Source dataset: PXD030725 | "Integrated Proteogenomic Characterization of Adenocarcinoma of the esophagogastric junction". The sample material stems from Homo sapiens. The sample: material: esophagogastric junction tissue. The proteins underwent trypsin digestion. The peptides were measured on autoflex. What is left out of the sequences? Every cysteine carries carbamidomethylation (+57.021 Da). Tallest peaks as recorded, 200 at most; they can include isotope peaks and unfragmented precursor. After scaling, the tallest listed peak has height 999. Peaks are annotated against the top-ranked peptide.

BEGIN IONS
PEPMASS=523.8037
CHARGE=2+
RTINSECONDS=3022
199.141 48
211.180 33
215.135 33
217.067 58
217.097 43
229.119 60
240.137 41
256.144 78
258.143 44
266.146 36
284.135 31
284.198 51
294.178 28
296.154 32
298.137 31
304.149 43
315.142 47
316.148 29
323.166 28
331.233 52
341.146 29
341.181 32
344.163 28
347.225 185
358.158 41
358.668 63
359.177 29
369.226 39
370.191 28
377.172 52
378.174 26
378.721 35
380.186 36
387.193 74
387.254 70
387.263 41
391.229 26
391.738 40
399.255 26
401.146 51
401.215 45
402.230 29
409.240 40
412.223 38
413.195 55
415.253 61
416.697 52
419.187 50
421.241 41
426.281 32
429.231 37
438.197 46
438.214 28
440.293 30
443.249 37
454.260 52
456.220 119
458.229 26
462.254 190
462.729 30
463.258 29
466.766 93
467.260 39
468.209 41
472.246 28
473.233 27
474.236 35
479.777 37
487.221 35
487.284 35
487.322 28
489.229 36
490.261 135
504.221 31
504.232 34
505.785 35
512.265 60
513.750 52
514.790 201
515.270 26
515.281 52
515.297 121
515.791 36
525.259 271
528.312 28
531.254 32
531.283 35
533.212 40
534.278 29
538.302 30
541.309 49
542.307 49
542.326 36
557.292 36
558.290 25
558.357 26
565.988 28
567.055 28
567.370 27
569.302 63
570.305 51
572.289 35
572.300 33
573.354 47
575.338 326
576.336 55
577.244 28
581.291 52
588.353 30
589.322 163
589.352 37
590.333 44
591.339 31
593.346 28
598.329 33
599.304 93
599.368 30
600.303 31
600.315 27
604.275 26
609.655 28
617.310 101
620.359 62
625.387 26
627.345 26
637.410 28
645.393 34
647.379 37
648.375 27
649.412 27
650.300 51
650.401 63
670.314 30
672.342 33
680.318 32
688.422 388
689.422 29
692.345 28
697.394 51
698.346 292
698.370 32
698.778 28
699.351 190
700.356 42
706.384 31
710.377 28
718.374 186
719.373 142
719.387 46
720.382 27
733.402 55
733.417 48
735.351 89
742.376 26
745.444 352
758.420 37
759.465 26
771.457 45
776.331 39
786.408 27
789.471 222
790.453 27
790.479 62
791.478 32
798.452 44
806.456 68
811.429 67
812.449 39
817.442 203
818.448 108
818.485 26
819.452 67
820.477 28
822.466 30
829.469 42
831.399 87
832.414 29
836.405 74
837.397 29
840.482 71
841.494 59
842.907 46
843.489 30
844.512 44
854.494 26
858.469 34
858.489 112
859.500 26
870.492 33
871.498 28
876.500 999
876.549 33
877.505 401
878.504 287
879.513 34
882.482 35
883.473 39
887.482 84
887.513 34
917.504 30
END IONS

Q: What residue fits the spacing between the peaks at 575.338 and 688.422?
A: A difference of 113.084 is observed; it matches leucine or isoleucine (L/I), residue mass 113.084.

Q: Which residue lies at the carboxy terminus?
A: Lysine, K.

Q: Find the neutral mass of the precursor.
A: 1045.593 Da, calculated as (m/z − 1.00728) × 2.

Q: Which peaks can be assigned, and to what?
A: 347.225 y3 +SLK, 462.254 y4 +D, 575.338 y5 +I, 688.422 y6 +L, 789.471 y7 +T, 876.500 y8 +S, 258.143 b3 +AVS, 771.457 y7-H2O, 858.489 y8-H2O, 479.777 y9-NH3++, 341.181 b4-H2O, 454.260 b5-H2O, 882.482 b9-H2O, 298.137 int IDS-H2O, 316.148 int IDS, 415.253 int STLI, 429.231 int LIDS, 443.249 int TLID, 463.258 y4 isotope, 576.336 y5 isotope, 689.422 y6 isotope, 790.479 y7 isotope, 791.478 y7 2nd isotope, 859.500 y8-H2O isotope, 877.505 y8 isotope, 878.504 y8 2nd isotope, 879.513 y8 3rd isotope

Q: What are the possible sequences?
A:
1. AVSTLIDSLK | firm

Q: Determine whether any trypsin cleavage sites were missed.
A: Missed sites: 0.

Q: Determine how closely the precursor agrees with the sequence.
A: Calculation gives m/z 523.8082, hence an error of -8.7 ppm.

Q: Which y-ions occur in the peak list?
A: y3, y4, y5, y6, y7 and y8.